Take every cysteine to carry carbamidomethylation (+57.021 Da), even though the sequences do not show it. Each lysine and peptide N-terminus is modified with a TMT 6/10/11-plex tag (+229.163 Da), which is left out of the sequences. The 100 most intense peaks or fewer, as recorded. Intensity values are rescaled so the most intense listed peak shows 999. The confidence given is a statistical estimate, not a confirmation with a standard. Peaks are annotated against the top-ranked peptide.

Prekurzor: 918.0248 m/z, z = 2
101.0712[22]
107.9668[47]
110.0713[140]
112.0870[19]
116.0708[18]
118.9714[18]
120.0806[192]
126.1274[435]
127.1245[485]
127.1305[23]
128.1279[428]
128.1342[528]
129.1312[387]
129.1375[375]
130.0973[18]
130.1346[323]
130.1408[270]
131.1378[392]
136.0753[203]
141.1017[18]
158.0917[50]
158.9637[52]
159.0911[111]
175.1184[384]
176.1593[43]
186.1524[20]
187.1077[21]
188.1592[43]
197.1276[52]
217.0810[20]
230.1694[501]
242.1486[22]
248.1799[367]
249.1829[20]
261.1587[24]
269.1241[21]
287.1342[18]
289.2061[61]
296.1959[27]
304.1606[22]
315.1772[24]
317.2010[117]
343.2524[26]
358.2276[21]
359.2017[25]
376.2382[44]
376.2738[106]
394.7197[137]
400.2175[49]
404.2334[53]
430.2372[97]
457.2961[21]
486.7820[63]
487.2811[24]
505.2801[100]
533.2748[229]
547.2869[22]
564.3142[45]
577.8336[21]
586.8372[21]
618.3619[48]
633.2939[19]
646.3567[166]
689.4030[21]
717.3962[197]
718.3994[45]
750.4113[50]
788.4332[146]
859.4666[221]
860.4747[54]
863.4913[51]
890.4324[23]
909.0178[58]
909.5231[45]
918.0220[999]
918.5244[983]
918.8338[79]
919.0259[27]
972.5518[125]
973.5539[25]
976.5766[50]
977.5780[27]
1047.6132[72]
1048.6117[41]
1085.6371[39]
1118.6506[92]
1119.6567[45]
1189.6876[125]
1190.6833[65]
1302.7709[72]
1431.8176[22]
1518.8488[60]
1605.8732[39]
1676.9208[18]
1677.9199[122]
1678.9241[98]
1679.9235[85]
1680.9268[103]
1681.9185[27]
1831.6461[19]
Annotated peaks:
- 918.0220: p^2
- 918.5244: p^2 iso1
- 128.1342: tag reporter
- 230.1694: intact tag
- 127.1245: tag reporter
- 126.1274: tag reporter
- 128.1279: tag reporter
- 131.1378: tag reporter
- 129.1312: tag reporter
- 175.1184: y1
- 129.1375: tag reporter
- 130.1346: tag reporter
- 130.1408: tag reporter
- 533.2748: b3
- 859.4666: b7
- 717.3962: b5
- 120.0806: imm F
- 646.3567: b4
- 788.4332: b6
- 1189.6876: y11
- 972.5518: b8
- 317.2010: b1
- 505.2801: a3
- 1118.6506: y10
- 1047.6132: y9
- 1302.7709: y12
- 1190.6833: y11 iso1
- 289.2061: a1
- 1518.8488: y14
- 909.0178: p-H2O^2
- 860.4747: b7 iso1
- 404.2334: b2
- 863.4913: y7
- 976.5766: y8
- 158.0917: y1-NH3
- 750.4113: y6
- 400.2175: y3-NH3
- 618.3619: a4
- 1119.6567: y10 iso1
- 564.3142: y4
- 909.5231: p-H2O^2 iso1
- 718.3994: b5 iso1
- 376.2382: a2
- 1048.6117: y9 iso1
- 1085.6371: b9
- 919.0259: p^2 iso2
- 977.5780: y8 iso1
- 973.5539: b8 iso1
- 261.1587: FL internal
- 127.1305: tag reporter
- 1431.8176: y13
- 304.1606: y2
- 547.2869: y4-NH3
- 689.4030: a5
- 586.8372: y11-NH3^2
- 187.1077: SV internal
- 217.0810: SE internal
- 112.0870: imm R-NH3
- 287.1342: y2-NH3
Best match: SSELAAALLSVFLER, 0.99
Mods: only the fixed ones; Molecular formula: C80[13C]4H140N19[15N]O25; Calculated monoisotopic mass: 1834.0403 Da; Error: -2.9 ppm; Intensity explained: 80%; Cleavages seen: 12 of 14; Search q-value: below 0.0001; Protein: Extended synaptotagmin-1 (Esyt1, Q3U7R1); Protein positions: 779-793; Measured neutral mass: 1834.035 Da

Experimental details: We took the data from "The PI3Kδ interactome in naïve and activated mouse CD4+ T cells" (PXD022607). Sample origin: Mus musculus. Sample conditions: material: CD4+ T cell blasts; extract: streptavidin affinity purification; mixed: p110δ-AviTag vs control pull-down, unstimulated vs TCR-stimulated. The sample was digested using trypsin. How were the spectra acquired? On Q Exactive Plus, using HCD.